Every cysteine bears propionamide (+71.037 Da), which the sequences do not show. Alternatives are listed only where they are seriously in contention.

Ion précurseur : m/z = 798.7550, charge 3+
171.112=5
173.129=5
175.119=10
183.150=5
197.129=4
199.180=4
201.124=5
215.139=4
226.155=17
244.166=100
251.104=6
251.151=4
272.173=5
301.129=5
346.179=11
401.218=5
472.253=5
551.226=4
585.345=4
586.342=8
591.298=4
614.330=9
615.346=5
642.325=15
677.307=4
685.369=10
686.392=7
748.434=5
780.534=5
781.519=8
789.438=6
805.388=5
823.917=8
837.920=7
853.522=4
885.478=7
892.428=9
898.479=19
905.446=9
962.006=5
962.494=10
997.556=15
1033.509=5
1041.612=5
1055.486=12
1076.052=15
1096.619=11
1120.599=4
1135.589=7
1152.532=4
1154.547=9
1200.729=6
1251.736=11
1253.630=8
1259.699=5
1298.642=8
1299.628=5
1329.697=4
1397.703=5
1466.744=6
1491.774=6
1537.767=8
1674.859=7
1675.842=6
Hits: {"YSILHANVVVYSYHYLLDPK": "firm"}
Mods: none; Chemical formula: C115H168N26O30; Mass error: +0.5 ppm; Explained intensity: 56%; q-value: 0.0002; Protein match: General transcription and DNA repair factor IIH helicase subunit XPD (ERCC2, P18074); Residues the ladder does not order: Y1-S2, I3-H5, N7-V8, S12-Y13, L17-D18, P19-K20
Ions assigned: 173.129 SI-CO internal; 201.124 SI internal; 226.155 y2-H2O+; 244.166 y2+; 251.104 b2+; 251.151 LH internal; 301.129 YH internal; 346.179 b3-H2O+; 551.226 YSYH internal; 614.330 b5+; 685.369 b6+; 748.434 y6+; 789.438 y13-H2O++; 823.917 b14++; 885.478 y7+; 898.479 b8+; 905.446 b15++; 962.006 b16++; 997.556 b9+; 1076.052 b18++; 1096.619 b10+; 1135.589 y9+; 1259.699 b11+; 1298.642 y10+; 1329.697 b12-NH3+; 1397.703 y11+; 1491.774 b13-H2O+

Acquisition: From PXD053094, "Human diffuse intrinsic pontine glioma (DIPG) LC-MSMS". The specimen is from Homo sapiens. Cleavage enzyme: trypsin. Instrument used: Q Exactive HF. Fragmentation used: HCD.